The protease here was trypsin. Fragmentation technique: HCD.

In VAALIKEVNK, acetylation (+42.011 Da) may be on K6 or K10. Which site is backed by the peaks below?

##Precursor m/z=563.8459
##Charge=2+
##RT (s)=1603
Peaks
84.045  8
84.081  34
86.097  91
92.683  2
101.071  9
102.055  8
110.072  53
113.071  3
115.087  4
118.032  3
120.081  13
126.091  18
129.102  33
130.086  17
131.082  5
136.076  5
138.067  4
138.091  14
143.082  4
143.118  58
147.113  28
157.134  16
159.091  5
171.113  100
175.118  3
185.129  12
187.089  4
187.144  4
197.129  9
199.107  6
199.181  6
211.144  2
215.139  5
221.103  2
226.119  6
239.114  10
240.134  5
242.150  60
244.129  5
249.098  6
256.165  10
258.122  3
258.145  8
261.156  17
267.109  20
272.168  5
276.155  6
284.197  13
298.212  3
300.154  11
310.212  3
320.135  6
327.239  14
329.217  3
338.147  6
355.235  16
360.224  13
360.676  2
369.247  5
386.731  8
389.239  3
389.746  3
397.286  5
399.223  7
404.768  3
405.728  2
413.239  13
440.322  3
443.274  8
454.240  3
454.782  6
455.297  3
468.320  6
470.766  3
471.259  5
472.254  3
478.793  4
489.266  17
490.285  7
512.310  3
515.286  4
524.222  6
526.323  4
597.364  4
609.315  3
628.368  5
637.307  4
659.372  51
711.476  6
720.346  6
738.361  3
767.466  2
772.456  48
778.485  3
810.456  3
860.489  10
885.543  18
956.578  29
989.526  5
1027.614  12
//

The ions y1 at 147.113, y2 at 261.156 and y4 at 489.266 fit K6 and not K10. The answer is K6, corresponding to VAALIK[+42.0106]EVNK.

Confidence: 90%
Peak annotations:
- 84.045: immonium E-H2O
- 84.081: immonium K-NH3
- 86.097: immonium L/I
- 102.055: immonium E
- 115.087: int. AA-CO
- 126.091: immonium K(ac)-NH3
- 129.102: y1-H2O
- 130.086: y1-NH3
- 143.082: int. AA
- 143.118: a2
- 147.113: y1
- 157.134: int. AL-CO
- 171.113: b2
- 185.129: int. AL
- 242.150: b3
- 244.129: y2-NH3
- 256.165: int. AAL
- 261.156: y2
- 284.197: int. IK[+42.0106]
- 298.212: int. ALI
- 300.154: int. K[+42.0106]E
- 327.239: a4
- 355.235: b4
- 360.224: y3
- 369.247: int. AALI
- 386.731: y6++
- 399.223: int. K[+42.0106]EV
- 413.239: int. IK[+42.0106]E
- 440.322: a5
- 443.274: y7++
- 468.320: b5
- 471.259: y4-H2O
- 478.793: y8++
- 489.266: y4
- 512.310: int. IK[+42.0106]EV
- 526.323: int. LIK[+42.0106]E
- 659.372: y5
- 767.466: b7
- 772.456: y6
- 885.543: y7
- 956.578: y8
- 1027.614: y9